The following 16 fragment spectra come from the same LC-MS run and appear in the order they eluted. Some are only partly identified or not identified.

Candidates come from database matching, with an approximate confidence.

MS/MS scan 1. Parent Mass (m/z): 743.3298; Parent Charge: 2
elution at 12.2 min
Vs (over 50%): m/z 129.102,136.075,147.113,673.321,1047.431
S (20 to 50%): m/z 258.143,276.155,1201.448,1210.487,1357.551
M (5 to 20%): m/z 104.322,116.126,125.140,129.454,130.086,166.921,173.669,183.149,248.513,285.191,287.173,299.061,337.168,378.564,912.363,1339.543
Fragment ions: 147.113 [y1] | 276.155 [y2] | 1201.448 [y10] | 1357.551 [y12] | 285.191 [b3] | 1047.431 [b10] | 1210.487 [b11] | 1339.543 [b12] | 129.102 [y1-H2O] | 130.086 [y1-NH3] | 258.143 [y2-H2O] | 136.075 [immonium Y]
Likeliest peptide: KGVC[Carbamidomethyl]EETS[Formyl]GAYEK
Estimated probability: 0.20
Close rivals: KGVC[Carbamidomethyl]EET[Formyl]SGAYEK (prob. 0.20); other (prob. 0.60)
Same sequence; the site is what is uncertain.

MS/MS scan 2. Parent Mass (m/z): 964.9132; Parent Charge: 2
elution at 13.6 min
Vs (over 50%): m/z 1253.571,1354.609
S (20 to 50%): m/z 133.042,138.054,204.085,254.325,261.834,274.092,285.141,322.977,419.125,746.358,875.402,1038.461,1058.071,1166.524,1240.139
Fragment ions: 746.358 [y7] | 875.402 [y8] | 1038.461 [y9] | 1166.524 [y11] | 1253.571 [y12] | 1354.609 [y13] | 133.042 [immonium C(cam)]
Likeliest peptide: GVC[Carbamidomethyl]EETSGAYEKTDTD[Dehydrated]GK
Estimated probability: 0.15
Close rivals: GVC[Carbamidomethyl]EETSGAYEKTD[Dehydrated]TDGK (prob. 0.15); other (prob. 0.70)
Same sequence; the site is what is uncertain.

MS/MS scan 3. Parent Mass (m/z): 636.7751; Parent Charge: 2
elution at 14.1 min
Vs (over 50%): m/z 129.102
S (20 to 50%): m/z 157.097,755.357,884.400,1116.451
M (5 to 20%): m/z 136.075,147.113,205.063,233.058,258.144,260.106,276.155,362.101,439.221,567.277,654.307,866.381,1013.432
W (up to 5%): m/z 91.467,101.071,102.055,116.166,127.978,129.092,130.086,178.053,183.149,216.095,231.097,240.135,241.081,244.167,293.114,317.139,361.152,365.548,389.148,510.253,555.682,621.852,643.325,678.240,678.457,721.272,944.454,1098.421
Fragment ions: 147.113 [y1] | 276.155 [y2] | 439.221 [y3] | 510.253 [y4] | 567.277 [y5] | 654.307 [y6] | 755.357 [y7] | 884.400 [y8] | 1013.432 [y9] | 1116.451 [y10] | 157.097 [b2] | 260.106 [b3] | 389.148 [b4] | 130.086 [y1-NH3] | 258.144 [y2-H2O] | 866.381 [y8-H2O] | 129.102 [a2] | 361.152 [a4] | 205.063 [int. CE-CO] | 216.095 [int. SGA] | 231.097 [int. ET] | 233.058 [int. CE] | 293.114 [int. YE] | 362.101 [int. CEE] | 102.055 [immonium E] | 136.075 [immonium Y]
Likeliest peptide: GVCEETSGAYEK
Estimated probability: 0.99

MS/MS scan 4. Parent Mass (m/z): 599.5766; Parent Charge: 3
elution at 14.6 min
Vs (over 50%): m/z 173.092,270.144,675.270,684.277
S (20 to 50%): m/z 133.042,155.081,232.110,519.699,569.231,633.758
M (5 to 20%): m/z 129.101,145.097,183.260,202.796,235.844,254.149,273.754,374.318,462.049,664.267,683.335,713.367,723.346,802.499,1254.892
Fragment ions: 270.144 [y3] | 173.092 [b2] | 519.699 [b9++] | 569.231 [b10++] | 633.758 [b11++] | 684.277 [b12++] | 155.081 [b2-H2O] | 254.149 [b3-H2O] | 675.270 [b12-H2O++] | 145.097 [a2] | 133.042 [immonium C(cam)]
Likeliest peptide: ATVC[Carbamidomethyl]DC[Carbamidomethyl]HGHVETC[Carbamidomethyl]PGP
Estimated probability: 0.90

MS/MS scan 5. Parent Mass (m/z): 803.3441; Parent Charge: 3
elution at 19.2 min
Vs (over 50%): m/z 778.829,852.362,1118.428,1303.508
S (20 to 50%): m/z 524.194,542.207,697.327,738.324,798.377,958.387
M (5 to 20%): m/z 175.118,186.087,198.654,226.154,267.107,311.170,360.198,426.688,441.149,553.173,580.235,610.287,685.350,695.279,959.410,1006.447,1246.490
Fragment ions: 175.118 [y1] | 360.198 [y3] | 610.287 [y5] | 697.327 [y6] | 798.377 [y7] | 958.387 [y8] | 1118.428 [y9] | 1246.490 [y10] | 1303.508 [y11] | 778.829 [y14++] | 441.149 [b3] | 542.207 [b4] | 738.324 [b6] | 852.362 [b7] | 426.688 [b7++] | 1006.447 [b9] | 524.194 [b4-H2O] | 186.087 [int. GQ] | 311.170 [int. PVN]
Likeliest peptide: [Carbamyl]-HEMTPVNPGVGQC[Carbamidomethyl]C[Carbamidomethyl]TSSYANR
Estimated probability: 0.75
Close rivals: other (prob. 0.25)

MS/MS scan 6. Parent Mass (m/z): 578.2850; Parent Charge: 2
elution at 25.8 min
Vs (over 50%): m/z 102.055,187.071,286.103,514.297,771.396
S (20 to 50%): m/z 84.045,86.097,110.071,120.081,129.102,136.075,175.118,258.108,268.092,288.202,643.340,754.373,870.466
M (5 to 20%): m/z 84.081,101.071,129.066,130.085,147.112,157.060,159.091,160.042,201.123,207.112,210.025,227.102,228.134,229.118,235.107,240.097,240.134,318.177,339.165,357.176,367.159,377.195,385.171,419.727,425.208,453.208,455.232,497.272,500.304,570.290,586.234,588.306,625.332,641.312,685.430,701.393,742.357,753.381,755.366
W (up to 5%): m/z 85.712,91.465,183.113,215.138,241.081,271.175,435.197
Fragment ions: 175.118 [y1] | 288.202 [y2] | 514.297 [y4] | 643.340 [y5] | 771.396 [y6] | 870.466 [y7] | 157.060 [b2] | 286.103 [b3] | 385.171 [b4] | 271.175 [y2-NH3] | 497.272 [y4-NH3] | 625.332 [y5-H2O] | 753.381 [y6-H2O] | 754.373 [y6-NH3] | 377.195 [y6-H2O++] | 268.092 [b3-H2O] | 367.159 [b4-H2O] | 129.066 [a2] | 258.108 [a3] | 357.176 [a4] | 187.071 [int. GE] | 201.123 [int. EV-CO] | 227.102 [int. EP] | 228.134 [int. VQ] | 229.118 [int. EV] | 84.045 [immonium E-H2O] | 86.097 [immonium L/I] | 101.071 [immonium Q] | 102.055 [immonium E]
Likeliest peptide: [Formyl]-AGEVQEPELR
Estimated probability: 0.75
Close rivals: other (prob. 0.25)

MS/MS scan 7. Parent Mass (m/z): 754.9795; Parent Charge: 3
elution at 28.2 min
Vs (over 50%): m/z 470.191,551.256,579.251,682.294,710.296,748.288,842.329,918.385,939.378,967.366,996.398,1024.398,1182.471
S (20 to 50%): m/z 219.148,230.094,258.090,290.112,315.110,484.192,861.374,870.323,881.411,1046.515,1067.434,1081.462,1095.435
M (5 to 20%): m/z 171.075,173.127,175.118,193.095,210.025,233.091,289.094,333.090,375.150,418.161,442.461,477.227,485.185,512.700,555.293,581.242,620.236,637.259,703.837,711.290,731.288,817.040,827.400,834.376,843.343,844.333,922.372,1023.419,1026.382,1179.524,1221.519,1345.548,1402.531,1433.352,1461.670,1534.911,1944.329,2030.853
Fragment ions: 175.118 [y1] | 551.256 [y5] | 682.294 [y6] | 842.329 [y7] | 939.378 [y8] | 470.191 [y8++] | 996.398 [y9] | 1067.434 [y10] | 1182.471 [y11] | 1345.548 [y12] | 1402.531 [y13] | 620.236 [b5] | 748.288 [b6] | 861.374 [b7] | 918.385 [b8] | 1081.462 [b9] | 711.290 [b13++] | 922.372 [y8-NH3] | 844.333 [b7-NH3] | 230.094 [int. PC[Carbamidomethyl]-CO] | 258.090 [int. PC[Carbamidomethyl]] | 289.094 [int. C[Carbamidomethyl]Q] | 290.112 [int. GMT] | 315.110 [int. GPC[Carbamidomethyl]]
Likeliest peptide: KEDSC[Carbamidomethyl]QLGYS[Formyl]AGPC[Carbamidomethyl]MGMTSR
Estimated probability: 0.45
Close rivals: KEDSC[Carbamidomethyl]QLGYSAGPC[Carbamidomethyl]MGMTS[Formyl]R (prob. 0.20); KEDSC[Carbamidomethyl]QLGYSAGPC[Carbamidomethyl]MGMT[Formyl]SR (prob. 0.20); other (prob. 0.15)
Same sequence; the site is what is uncertain.

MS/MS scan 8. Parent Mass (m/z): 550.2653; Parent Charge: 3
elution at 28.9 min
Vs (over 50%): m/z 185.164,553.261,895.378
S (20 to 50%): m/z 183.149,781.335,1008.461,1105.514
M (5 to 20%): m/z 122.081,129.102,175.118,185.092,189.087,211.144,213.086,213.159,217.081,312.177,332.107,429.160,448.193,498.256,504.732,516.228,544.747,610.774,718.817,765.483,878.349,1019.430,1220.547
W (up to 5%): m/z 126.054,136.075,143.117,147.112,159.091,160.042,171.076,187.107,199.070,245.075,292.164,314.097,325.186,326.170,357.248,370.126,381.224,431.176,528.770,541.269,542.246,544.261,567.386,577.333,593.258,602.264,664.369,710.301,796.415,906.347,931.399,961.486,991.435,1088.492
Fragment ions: 175.118 [y1] | 312.177 [y2] | 498.256 [y3] | 781.335 [y6] | 895.378 [y7] | 448.193 [y7++] | 1008.461 [y8] | 504.732 [y8++] | 1105.514 [y9] | 553.261 [y9++] | 1220.547 [y10] | 610.774 [y10++] | 718.817 [y12++] | 213.159 [b2] | 544.261 [b5] | 878.349 [y7-NH3] | 991.435 [y8-NH3] | 1088.492 [y9-NH3] | 544.747 [y9-NH3++] | 602.264 [y10-NH3++] | 710.301 [y12-NH3++] | 185.164 [a2] | 183.149 [int. PI-CO] | 185.092 [int. DP-CO] | 187.107 [int. VS] | 189.087 [int. SE-CO] | 199.070 [int. SE-H2O] | 211.144 [int. PI] | 213.086 [int. DP] | 217.081 [int. SE] | 245.075 [int. ED] | 314.097 [int. SED-H2O] | 325.186 [int. PIN] | 326.170 [int. DPI] | 332.107 [int. SED] | 429.160 [int. SEDP] | 431.176 [int. VSED] | 159.091 [immonium W]
Likeliest peptide: LVSEDPIND[Dehydrated]GEWHR
Estimated probability: 0.75
Close rivals: LVSEDPINDGE[Dehydrated]WHR (prob. 0.15)
Same sequence; the site is what is uncertain.

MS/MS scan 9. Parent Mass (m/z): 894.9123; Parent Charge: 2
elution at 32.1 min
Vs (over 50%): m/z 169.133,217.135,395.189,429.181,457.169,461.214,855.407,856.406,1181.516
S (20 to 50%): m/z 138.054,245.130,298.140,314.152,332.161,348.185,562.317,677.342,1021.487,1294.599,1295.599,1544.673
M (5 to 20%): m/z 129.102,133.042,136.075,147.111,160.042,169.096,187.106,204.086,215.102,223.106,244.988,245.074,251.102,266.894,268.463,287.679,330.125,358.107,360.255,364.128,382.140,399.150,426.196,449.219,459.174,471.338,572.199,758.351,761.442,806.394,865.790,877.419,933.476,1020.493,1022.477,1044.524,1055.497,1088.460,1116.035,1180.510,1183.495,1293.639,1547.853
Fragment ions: 147.111 [y1] | 348.185 [y3] | 562.317 [y5] | 677.342 [y6] | 806.394 [y7] | 1021.487 [y9] | 1181.516 [y10] | 1294.599 [y11] | 1544.673 [y13] | 245.130 [b2] | 332.161 [b3] | 129.102 [y1-H2O] | 395.189 [y7-NH3++] | 314.152 [b3-H2O] | 217.135 [a2] | 364.128 [int. MSY-H2O] | 382.140 [int. MSY] | 133.042 [immonium C(cam)] | 136.075 [immonium Y] | 1295.599 [y11 iso1]
Likeliest peptide: IMSYIC[Carbamidomethyl]SQQ[Deamidated]DTLSNK
Estimated probability: 0.90
Close rivals: IMSYIC[Carbamidomethyl]SQ[Deamidated]QDTLSNK (prob. 0.05)
Same sequence; the site is what is uncertain.

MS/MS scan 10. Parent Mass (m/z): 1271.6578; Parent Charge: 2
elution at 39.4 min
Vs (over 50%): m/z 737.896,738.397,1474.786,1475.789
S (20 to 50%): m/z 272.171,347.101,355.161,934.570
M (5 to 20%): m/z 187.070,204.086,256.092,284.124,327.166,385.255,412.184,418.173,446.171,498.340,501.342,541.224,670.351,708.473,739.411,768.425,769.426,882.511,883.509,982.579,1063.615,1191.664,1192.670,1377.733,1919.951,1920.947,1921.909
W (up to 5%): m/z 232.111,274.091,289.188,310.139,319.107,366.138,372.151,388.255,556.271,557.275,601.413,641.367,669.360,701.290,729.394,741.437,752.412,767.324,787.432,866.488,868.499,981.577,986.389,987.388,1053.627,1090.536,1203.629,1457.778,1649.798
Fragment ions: 272.171 [y2] | 385.255 [y3] | 641.367 [b6] | 882.511 [b9] | 883.509 [b9 iso1]
Likeliest peptide: VVAKNELGASKPSDTSQPWC[Carbamidomethyl]IPR selected as M+2
Estimated probability: 0.40
Close rivals: other (prob. 0.60)

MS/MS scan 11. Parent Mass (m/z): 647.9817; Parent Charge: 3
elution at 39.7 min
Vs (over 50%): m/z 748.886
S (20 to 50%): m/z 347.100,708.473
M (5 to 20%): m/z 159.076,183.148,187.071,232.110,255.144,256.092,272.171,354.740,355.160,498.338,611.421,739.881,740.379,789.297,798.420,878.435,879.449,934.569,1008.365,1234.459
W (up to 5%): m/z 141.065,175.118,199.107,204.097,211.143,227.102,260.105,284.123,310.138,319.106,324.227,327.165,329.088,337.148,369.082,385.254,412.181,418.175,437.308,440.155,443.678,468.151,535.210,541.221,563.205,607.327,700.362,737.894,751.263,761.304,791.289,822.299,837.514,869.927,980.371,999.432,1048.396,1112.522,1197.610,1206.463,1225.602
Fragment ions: 175.118 [y1] | 272.171 [y2] | 385.254 [y3] | 498.338 [y4] | 611.421 [y5] | 708.473 [y6] | 354.740 [y6++] | 837.514 [y7] | 934.569 [y8] | 700.362 [y12++] | 748.886 [y13++] | 798.420 [y14++] | 878.435 [y15++] | 187.071 [b2] | 347.100 [b3] | 751.263 [b7] | 1008.365 [b9] | 1234.459 [b11] | 255.144 [y2-NH3] | 739.881 [y13-H2O++] | 740.379 [y13-NH3++] | 869.927 [y15-NH3++] | 329.088 [b3-H2O] | 159.076 [a2] | 319.106 [a3] | 980.371 [a9] | 1206.463 [a11] | 183.148 [int. PI-CO] | 199.107 [int. EP-CO] | 211.143 [int. PI] | 227.102 [int. EP] | 232.110 [int. C[Carbamidomethyl]V-CO] | 260.105 [int. C[Carbamidomethyl]V] | 324.227 [int. PIL] | 337.148 [int. QEP-H2O] | 355.160 [int. QEP] | 437.308 [int. PILI] | 563.205 [int. PGE[Cation:Na]QE]
Likeliest peptide: GEC[Carbamidomethyl]VPGEQEPEPILIPR with a sodium ion in place of a proton (+21.982 Da) (unlocalised)
Estimated probability: 0.90

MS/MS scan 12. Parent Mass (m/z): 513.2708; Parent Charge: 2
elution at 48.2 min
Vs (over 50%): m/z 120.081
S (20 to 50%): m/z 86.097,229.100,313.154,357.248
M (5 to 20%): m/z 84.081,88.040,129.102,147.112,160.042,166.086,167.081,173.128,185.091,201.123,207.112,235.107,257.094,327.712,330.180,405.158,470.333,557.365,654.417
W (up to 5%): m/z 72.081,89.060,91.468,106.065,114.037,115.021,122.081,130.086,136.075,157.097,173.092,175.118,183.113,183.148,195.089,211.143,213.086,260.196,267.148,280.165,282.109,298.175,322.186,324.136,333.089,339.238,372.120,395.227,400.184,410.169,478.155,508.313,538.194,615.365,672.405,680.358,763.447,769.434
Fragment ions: 147.112 [y1] | 260.196 [y2] | 357.248 [y3] | 470.333 [y4] | 557.365 [y5] | 654.417 [y6] | 327.712 [y6++] | 257.094 [b2] | 372.120 [b3] | 129.102 [y1-H2O] | 130.086 [y1-NH3] | 339.238 [y3-H2O] | 538.194 [b5-H2O] | 229.100 [a2] | 280.165 [int. PSL-H2O] | 298.175 [int. PSL] | 395.227 [int. PSLP] | 508.313 [int. PSLPL] | 84.081 [immonium K-NH3] | 86.097 [immonium L/I] | 88.040 [immonium D]
Likeliest peptide: C[Pyro-carbamidomethyl]LDPSLPLK
Estimated probability: 0.75
Close rivals: other (prob. 0.25)

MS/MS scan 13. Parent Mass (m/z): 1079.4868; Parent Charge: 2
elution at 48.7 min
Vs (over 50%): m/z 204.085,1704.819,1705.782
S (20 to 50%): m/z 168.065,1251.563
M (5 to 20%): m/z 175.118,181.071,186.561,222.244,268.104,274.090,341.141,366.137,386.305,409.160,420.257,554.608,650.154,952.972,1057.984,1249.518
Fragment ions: 175.118 [y1] | 1251.563 [y10] | 1704.819 [y14] | 181.071 [b1] | 268.104 [b2] | 1705.782 [b14] | 1249.518 [b10-H2O]
Likeliest peptide: [Carbamyl]-HSWPENLAC[Carbamidomethyl]EELPVYDR
Estimated probability: 0.35
Close rivals: other (prob. 0.65)

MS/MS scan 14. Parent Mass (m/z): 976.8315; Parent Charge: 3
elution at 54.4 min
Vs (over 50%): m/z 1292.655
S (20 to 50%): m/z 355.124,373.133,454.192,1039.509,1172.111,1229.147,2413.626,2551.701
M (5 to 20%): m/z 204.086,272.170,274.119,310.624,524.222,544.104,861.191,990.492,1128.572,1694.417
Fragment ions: 1039.509 [y9] | 1292.655 [y12] | 990.492 [y19++] | 1128.572 [y21++] | 1172.111 [y22++] | 373.133 [b3] | 355.124 [b3-H2O] | 454.192 [b4-H2O]
Likeliest peptide: EDQVLSYINGVTTSKPGVSLVYSMPSR selected as M+1
Estimated probability: 0.60
Close rivals: other (prob. 0.40)

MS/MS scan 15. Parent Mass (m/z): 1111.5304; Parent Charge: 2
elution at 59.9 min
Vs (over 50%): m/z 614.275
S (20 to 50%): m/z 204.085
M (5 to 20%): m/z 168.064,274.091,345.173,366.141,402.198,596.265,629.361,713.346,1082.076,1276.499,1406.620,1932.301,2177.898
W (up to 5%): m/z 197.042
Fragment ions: 345.173 [y3] | 402.198 [y4] | 614.275 [y6] | 713.346 [y7] | 596.265 [y6-H2O]
Likeliest peptide: GFEESEPLTGFLTTVPDGPTQ
Estimated probability: 0.60
Close rivals: other (prob. 0.40)

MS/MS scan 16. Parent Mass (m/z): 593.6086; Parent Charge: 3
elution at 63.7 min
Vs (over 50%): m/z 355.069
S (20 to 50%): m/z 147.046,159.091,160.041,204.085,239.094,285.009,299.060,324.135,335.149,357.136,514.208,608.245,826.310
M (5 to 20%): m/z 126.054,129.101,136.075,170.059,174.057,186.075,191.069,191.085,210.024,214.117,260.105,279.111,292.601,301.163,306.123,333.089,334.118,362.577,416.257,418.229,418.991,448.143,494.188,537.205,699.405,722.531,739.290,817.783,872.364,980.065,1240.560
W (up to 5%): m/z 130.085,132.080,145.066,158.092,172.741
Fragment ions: 335.149 [y2] | 537.205 [y4] | 608.245 [y5] | 739.290 [y6] | 826.310 [y7] | 158.092 [y1-NH3] | 260.105 [y4-H2O++] | 136.075 [immonium Y] | 159.091 [immonium W]
Likeliest peptide: FSGLWYVVSMASDC[Carbamidomethyl]R selected as M+1
Estimated probability: 0.90

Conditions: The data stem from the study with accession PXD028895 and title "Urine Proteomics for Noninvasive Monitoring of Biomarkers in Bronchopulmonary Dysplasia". The analysed material came from Homo sapiens. Sample conditions: material: urine; time: within 72 hours of birth; extract: MStern Blotting tryptic digest. The proteins underwent trypsin digestion. Mass spectrometer Q Exactive, fragmentation HCD.